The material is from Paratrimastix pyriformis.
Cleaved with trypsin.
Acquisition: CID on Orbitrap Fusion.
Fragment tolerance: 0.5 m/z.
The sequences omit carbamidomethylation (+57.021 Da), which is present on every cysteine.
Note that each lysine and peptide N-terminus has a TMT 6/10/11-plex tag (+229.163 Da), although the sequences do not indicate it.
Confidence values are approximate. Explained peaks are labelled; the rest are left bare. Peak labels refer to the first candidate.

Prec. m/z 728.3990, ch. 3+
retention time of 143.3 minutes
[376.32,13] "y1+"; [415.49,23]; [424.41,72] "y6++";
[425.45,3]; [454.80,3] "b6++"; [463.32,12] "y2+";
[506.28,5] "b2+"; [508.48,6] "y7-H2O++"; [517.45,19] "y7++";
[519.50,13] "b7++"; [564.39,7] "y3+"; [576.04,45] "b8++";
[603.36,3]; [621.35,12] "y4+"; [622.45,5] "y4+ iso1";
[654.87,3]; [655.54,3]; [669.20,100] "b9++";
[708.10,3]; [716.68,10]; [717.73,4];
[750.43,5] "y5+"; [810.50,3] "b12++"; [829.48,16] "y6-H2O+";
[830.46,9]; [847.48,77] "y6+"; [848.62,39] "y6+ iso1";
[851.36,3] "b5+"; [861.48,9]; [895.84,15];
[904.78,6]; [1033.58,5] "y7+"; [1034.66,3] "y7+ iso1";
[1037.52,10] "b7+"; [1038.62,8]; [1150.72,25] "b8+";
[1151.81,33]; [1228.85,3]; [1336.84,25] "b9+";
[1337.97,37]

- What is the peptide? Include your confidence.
  IYPTFGELWPEGTSK - 99%

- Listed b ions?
  b2, b5, b6, b7, b8, b9 and b12.

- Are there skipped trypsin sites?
  There are none.

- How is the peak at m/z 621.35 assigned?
  The annotation at m/z 621.35 is y4+, which stands for the last 4 residues (GTSK), charge 1+.

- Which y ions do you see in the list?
  y1, y2, y3, y4, y5, y6 and y7.